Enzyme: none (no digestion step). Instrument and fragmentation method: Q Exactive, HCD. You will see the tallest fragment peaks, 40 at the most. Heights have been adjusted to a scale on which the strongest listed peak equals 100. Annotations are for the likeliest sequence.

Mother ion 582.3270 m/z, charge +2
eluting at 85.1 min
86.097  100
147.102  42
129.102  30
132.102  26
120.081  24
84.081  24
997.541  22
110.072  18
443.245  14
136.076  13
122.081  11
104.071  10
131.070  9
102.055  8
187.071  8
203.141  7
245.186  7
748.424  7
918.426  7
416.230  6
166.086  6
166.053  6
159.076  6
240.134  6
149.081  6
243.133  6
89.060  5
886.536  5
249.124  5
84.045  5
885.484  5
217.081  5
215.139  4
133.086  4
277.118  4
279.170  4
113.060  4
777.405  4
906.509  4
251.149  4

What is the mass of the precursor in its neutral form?
1162.639 Da, obtained as 2 × (m/z − 1.00728).

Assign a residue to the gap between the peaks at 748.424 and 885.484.
The gap is 137.060, which matches histidine (H), residue mass 137.059.

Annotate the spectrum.
y1 +F	166.086
y2 +L	279.170
y3 +H	416.230
y7	906.509
b6	748.424
b7 +H	885.484
b7^2+	443.245
b2-H2O	240.134
IH internal	251.149
Imm-E-H2O	84.045
Imm-K-NH3	84.081
Imm-L/I	86.097
Imm-E	102.055
Imm-H	110.072
Imm-F	120.081
Imm-Y	136.076

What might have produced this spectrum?
KETYLIHLF
Conf.: very strong